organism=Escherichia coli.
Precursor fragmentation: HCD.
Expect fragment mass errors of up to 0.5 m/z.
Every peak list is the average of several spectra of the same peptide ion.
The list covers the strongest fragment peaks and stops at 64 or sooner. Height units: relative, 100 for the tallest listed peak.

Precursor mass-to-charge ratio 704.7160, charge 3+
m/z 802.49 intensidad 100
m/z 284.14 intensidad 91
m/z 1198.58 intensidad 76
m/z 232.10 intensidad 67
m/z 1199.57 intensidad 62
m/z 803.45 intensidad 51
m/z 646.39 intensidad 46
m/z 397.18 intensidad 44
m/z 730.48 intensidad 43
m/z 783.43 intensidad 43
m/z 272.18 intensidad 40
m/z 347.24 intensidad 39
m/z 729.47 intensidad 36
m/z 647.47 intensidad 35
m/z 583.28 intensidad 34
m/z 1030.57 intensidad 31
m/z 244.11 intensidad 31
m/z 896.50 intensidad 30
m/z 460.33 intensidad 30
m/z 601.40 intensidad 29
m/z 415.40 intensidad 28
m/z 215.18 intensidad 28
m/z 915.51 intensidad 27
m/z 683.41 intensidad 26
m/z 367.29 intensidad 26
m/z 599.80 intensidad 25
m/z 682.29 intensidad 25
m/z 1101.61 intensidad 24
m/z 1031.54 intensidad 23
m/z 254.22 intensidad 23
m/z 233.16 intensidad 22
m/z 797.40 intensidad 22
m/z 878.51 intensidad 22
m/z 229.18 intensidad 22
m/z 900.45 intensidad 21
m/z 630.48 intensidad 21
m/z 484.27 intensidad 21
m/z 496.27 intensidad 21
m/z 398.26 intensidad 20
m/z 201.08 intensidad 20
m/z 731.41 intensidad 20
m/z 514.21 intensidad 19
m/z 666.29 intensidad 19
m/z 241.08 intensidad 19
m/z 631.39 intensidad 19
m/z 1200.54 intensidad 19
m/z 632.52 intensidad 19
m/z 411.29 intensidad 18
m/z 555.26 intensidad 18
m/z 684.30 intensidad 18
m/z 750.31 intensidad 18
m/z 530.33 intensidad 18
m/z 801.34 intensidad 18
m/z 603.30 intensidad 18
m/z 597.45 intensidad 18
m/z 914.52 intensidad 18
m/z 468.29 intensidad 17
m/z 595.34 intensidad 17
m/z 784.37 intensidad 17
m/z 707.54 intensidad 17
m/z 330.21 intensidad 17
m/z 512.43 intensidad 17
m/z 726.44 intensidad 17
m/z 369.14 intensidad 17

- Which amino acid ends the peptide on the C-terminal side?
  Residue: arginine (R).

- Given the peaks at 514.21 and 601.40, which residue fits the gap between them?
  Between the peaks lies a gap of 87.19, matching serine (S), for which the residue mass is 87.03.

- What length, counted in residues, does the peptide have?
  Number of residues: 20.

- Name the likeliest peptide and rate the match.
  AVTLESVTLPADLVGWLDGR, very strong, 98%

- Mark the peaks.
  215.18 -> y2-NH3; 232.10 -> y2; 244.11 -> a3; 254.22 -> b3-H2O; 272.18 -> b3; 330.21 -> y3-NH3; 347.24 -> y3; 367.29 -> b4-H2O; 460.33 -> y4; 496.27 -> b5-H2O; 514.21 -> b5; 599.80 -> y11²⁺ or b12²⁺; 601.40 -> b6; 646.39 -> y5; 783.43 -> b8-H2O; 784.37 -> b8-H2O isotope; 801.34 -> b8; 802.49 -> y7; 803.45 -> y7 isotope; 914.52 -> b9; 915.51 -> y8; 1030.57 -> y9; 1031.54 -> y9 isotope; 1101.61 -> y10; 1198.58 -> y11; 1199.57 -> y11 isotope

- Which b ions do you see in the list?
  b3, b5, b6, b8 and b9.

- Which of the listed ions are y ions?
  y2, y3, y4, y5, y7, y8, y9, y10 and y11.